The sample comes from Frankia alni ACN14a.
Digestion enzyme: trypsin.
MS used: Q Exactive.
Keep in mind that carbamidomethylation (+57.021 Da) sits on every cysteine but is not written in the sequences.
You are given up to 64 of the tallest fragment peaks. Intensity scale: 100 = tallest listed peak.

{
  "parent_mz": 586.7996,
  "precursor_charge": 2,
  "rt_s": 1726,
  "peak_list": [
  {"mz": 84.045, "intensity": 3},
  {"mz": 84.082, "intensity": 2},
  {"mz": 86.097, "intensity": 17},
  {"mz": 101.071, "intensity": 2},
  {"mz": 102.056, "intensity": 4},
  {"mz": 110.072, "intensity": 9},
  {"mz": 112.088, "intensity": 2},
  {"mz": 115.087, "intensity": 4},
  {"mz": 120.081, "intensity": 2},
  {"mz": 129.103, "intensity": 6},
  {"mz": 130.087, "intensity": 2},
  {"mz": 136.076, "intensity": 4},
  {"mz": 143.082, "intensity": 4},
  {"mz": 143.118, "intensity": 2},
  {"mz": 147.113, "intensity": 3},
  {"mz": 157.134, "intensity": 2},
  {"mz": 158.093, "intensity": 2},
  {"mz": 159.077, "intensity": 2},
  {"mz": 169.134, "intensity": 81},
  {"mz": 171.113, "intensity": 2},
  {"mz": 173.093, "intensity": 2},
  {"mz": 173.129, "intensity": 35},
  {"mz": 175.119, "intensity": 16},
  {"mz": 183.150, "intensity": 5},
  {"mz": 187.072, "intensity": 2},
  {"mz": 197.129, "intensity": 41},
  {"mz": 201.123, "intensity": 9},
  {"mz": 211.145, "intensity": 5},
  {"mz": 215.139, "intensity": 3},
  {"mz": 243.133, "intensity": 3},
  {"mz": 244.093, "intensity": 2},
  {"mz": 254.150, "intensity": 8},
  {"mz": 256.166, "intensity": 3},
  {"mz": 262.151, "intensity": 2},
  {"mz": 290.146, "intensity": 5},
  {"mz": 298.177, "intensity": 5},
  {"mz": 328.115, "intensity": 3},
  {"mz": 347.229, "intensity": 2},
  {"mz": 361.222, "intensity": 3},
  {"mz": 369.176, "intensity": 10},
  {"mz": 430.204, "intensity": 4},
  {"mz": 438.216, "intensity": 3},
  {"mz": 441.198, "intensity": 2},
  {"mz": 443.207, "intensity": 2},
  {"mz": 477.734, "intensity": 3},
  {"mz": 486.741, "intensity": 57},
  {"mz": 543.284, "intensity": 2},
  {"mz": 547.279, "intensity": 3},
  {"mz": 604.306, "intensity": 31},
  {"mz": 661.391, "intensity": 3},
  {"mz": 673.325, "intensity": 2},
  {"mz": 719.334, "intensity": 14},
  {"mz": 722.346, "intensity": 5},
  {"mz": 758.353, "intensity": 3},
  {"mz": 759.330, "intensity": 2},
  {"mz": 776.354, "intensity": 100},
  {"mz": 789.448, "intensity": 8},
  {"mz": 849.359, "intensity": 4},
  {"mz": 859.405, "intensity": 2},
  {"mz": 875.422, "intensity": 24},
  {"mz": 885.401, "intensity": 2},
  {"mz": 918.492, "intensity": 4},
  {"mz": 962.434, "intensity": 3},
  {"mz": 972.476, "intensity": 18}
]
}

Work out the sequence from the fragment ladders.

Precursor m/z 586.7996 at 2+ works out to 1171.585 Da neutral mass.

y ions read from the C-terminal end; the starting point is water plus a proton (19.018):
y1 175.119: +156.101 = R
y2 262.151: +87.032 = S
y3 361.222: +99.071 = V
y5 547.279: +186.057 = a mass that would fit A + D, or E + G
y6 604.306: +57.027 = G
y7 719.334: +115.028 = D
y8 776.354: +57.020 = G
y9 875.422: +99.068 = V
y10 972.476: +97.054 = P
Delta (MH+ - last y): 200.12 = a mass that would fit L/I + S, or T + V

Starting from a proton (1.007), the b series reads from the N-terminus:
b2 201.123: +200.116 = a mass that would fit L/I + S, or T + V
b3 298.177: +97.054 = P

Putting the steps together: (200.116 Da)PVGDG(186.057 Da)VSR. This is not a full sequence.

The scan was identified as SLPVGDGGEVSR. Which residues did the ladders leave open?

SL weighs 200.116, for the gap of 200.116.
GE weighs 186.064, for the gap of 186.057.
The peptide's calculated mass is 1171.583 Da.

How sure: 99%
Fragment ions: 175.12 y1, 262.15 y2, 361.22 y3, 547.28 y5, 604.31 y6, 719.33 y7, 776.35 y8, 875.42 y9, 438.22 y9++, 972.48 y10, 486.74 y10++, 543.28 y11++, 201.12 b2, 298.18 b3, 158.09 y1-NH3, 759.33 y8-NH3, 477.73 y10-H2O++, 173.13 a2, 159.08 int GE-CO, 169.13 int PV-CO, 183.15 int LP-CO, 187.07 int GE, 197.13 int PV, 211.15 int LP, 244.09 int GGE, 254.15 int PVG, 369.18 int PVGD, 84.05 immonium E-H2O, 86.10 immonium L/I, 102.06 immonium E, 112.09 immonium R-NH3
Another precursor seems to contribute: AALEGAGASVTVK, 2+, precursor 587.33. Ions: 143.08 b2, 147.11 y1, 256.17 b3, 347.23 y3, 661.39 y7, 789.45 y9, 918.49 y10